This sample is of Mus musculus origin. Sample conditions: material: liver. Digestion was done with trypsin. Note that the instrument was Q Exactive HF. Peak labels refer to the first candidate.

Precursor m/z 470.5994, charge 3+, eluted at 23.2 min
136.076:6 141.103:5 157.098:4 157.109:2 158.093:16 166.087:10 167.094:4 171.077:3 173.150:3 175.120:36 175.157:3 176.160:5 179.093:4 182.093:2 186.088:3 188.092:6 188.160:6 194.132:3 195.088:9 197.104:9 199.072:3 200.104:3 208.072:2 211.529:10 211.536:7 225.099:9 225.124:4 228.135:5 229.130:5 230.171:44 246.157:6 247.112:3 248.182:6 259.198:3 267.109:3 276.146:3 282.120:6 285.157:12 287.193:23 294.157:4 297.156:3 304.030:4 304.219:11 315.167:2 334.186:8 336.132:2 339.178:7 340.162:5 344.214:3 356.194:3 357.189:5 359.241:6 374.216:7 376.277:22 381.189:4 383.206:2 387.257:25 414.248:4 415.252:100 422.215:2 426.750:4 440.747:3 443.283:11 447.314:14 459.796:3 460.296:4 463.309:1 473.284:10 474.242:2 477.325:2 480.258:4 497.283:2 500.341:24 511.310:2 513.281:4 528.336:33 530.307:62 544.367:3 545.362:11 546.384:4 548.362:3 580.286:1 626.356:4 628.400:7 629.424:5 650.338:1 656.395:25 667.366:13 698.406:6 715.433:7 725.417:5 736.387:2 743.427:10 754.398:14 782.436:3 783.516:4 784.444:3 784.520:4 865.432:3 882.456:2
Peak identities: 175.120 y1 +R | 246.157 y2 +A | 374.216 y3 +Q | 473.284 y4 +V | 530.307 y5 +G | 667.366 y6 +H | 334.186 y6++ | 754.398 y7 +S | 882.456 y8 +Q | 287.193 b1 +(+229.16)-G | 415.252 b2 +Q | 528.336 b3 +L | 656.395 b4 +Q | 743.427 b5 +S | 440.747 b6++ +H | 157.109 y1-H2O | 158.093 y1-NH3 | 229.130 y2-NH3 | 357.189 y3-NH3 | 513.281 y5-NH3 | 650.338 y6-NH3 | 736.387 y7-H2O | 865.432 y8-NH3 | 511.310 b3-NH3 | 725.417 b5-H2O | 259.198 a1 | 387.257 a2 | 500.341 a3 | 628.400 a4 | 715.433 a5 | 157.098 int(GV) | 167.094 int(HG-CO) | 195.088 int(HG) | 197.104 int(SH-CO) | 200.104 int(QA) | 225.099 int(SH) | 228.135 int(VQ) | 282.120 int(SHG) | 285.157 int(GVQ) | 294.157 int(HGV) | 356.194 int(GVQA) | 381.189 int(SHGV) | 422.215 int(HGVQ) | 230.171 whole tag
Best hit: (+229.16)-GQLQSHGVQAR
Confidence: secure
Modifications: a TMT 6/10/11-plex tag on the N-terminus | Theoretical neutral mass: 1408.7738 Da | Mass error: +1.8 ppm | Explained intensity: 68% | Bonds covered: 10 of 10 | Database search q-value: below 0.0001 | Source protein: RNA-binding protein 10 (Rbm10, Q99KG3) | Position in protein: 147-157 | Protein's organism: Mus musculus